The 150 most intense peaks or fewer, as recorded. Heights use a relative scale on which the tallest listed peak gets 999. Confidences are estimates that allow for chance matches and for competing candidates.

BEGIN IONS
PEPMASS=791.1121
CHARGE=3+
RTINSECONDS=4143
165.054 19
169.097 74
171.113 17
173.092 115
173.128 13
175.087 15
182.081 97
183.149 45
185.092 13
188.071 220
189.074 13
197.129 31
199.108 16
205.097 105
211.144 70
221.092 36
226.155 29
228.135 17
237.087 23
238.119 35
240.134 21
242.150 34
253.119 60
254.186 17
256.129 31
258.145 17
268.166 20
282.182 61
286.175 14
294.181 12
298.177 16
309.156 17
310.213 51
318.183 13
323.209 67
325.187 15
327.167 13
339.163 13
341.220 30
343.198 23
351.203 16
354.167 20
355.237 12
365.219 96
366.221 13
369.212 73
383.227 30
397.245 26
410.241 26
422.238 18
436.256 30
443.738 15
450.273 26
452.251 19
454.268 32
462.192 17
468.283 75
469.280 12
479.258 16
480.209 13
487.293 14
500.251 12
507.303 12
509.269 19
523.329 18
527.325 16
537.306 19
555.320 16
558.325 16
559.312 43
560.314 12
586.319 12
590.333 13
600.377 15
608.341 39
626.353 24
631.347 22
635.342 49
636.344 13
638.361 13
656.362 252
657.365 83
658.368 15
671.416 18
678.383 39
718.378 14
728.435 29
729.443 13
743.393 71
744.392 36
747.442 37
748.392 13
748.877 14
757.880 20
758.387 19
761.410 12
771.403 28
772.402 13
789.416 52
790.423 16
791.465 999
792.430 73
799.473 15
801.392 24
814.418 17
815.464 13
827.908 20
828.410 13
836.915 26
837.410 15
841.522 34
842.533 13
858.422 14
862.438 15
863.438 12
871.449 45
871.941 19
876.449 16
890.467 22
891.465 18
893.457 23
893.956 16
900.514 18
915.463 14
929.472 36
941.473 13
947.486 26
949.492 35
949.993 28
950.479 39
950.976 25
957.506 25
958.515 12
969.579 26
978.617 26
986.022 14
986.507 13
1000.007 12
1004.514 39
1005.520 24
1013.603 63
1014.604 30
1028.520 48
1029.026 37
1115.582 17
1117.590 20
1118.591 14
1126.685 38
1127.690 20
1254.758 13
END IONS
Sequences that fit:
1) TAIGLAKSTGLIQLNFSPPKSLD	99%
Mods: none
Formula: C107H179N27O33
Theoretical neutral mass: 2370.3159 Da
Precursor mass error: -0.6 ppm
Matched intensity: 22%
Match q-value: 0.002
Protein's organism: Hermetia illucens
Order not shown by the fragments: T1-A2, L5-A6, K7-G10, P19-D23
Labelled peaks: b2 at 173.092, internal AIG at 242.150, b3-H2O at 268.166, b3 at 286.175, internal PPK at 323.209, b4-H2O at 325.187, b4 at 343.198, internal LIQ at 355.237, internal SPPK at 410.241, internal IQLN at 469.280, b11²⁺ at 507.303, b6 at 527.325, y5 at 559.312, y5+i at 560.314, y6-H2O at 638.361, y6 at 656.362, y6+i at 657.365, y6+2i at 658.368, y7 at 743.393, y7+i at 744.392, y8 at 890.467, y8+i at 891.465, b10 at 900.514, y9-H2O at 986.507, y9 at 1004.514, y9+i at 1005.520, b11 at 1013.603, b11+i at 1014.604, y10 at 1117.590, y10+i at 1118.591, b12 at 1126.685, b12+i at 1127.690, b13 at 1254.758

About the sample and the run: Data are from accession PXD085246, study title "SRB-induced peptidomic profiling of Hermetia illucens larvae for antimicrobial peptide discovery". Species of origin: Hermetia illucens. The study looks for antimicrobial peptides that black soldier fly larvae make when challenged with the sulfate-reducing bacterium Desulfovibrio vulgaris. Fifth-instar larvae injected with D. vulgaris were compared with untreated control larvae by peptidomics, and upregulated peptides were screened as antimicrobial candidates. Sample conditions: material: whole larvae; time: fifth-instar larvae, 24 h after challenge; treatment: untreated control; extract: 8 M urea lysate, ultrafiltration filtrate (peptides). Digestion: none; peptides measured without protease treatment. Mass spectrometer Q Exactive HF-X, fragmentation HCD.